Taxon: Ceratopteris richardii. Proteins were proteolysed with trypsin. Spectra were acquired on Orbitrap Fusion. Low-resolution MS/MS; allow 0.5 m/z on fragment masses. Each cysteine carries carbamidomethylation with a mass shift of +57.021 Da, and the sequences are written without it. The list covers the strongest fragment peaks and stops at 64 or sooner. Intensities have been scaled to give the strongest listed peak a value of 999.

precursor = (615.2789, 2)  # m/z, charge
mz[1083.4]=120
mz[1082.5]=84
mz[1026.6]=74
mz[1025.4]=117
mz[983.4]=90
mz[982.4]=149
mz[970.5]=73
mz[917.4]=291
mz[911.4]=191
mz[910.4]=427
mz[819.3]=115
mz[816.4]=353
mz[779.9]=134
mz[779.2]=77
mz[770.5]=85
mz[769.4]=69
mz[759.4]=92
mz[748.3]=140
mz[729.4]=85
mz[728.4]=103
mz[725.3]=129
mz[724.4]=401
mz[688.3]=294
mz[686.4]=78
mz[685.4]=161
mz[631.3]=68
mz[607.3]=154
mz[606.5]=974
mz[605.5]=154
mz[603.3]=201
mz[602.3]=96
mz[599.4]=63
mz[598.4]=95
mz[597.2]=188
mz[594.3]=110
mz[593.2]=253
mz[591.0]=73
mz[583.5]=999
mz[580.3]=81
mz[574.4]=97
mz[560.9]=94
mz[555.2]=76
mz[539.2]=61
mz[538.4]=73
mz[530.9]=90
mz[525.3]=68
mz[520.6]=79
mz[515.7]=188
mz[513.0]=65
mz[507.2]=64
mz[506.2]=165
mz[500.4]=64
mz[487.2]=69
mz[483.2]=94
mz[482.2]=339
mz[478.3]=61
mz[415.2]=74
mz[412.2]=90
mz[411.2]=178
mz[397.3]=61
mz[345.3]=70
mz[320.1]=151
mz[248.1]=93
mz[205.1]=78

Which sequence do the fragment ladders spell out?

Precursor m/z 615.2789 at 2+ works out to 1228.543 Da neutral mass.

y series, read from the C-terminus, beginning at water plus a proton (19.018):
y2 248.1: +229.1 = a gap that may be D + N, or K/Q + T (this step gives no order)
y3 411.2: +163.1 = Y
y4 482.2: +71.0 = A
y6 724.4: +242.2 = a gap that may be E + L/I, or K/Q + N (this step gives no order)
y7 910.4: +186.0 = W
y8 1025.4: +115.0 = D
y9 1082.5: +57.1 = G
Last y ion to whole peptide (MH+): 147.1 = possibly F, or M(+15.99)

b ladder, read from the N-terminal end, beginning with a proton (1.007):
b2 205.1: +204.1 = a gap that may be F + G, or G + M(+15.99) (this step gives no order)
b3 320.1: +115.0 = D
b4 506.2: +186.1 = W
b6 748.3: +242.1 = a gap that may be E + L/I, or K/Q + N (this step gives no order)
b7 819.3: +71.0 = A
b8 982.4: +163.1 = Y
b9 1083.4: +101.0 = T
Whole peptide (MH+, less water) minus the last b ion: 128.1 = K/Q

The steps fix <gap 147.1>GDW<gap 242.1>AYT(K/Q), where a mass stands for residues that they leave open.

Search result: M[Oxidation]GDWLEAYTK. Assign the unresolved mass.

The gap of 147.1 is M[Oxidation], calculated 147.035.
The gap of 242.1 is LE, calculated 242.127.
The peptide's calculated mass is 1228.543 Da.

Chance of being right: 99%
Matched peaks:
  606.5 precursor-H2O++
  910.4 y7
  724.4 y6
  482.2 y4
  911.4 y7 isotope
  411.2 y3
  506.2 b4
  320.1 b3
  982.4 b8
  748.3 b6
  725.3 y6 isotope
  1083.4 b9
  1025.4 y8
  819.3 b7
  483.2 y4 isotope
  248.1 y2
  983.4 b8 isotope
  1082.5 y9
  205.1 b2
  1026.6 y8 isotope
  507.2 b4 isotope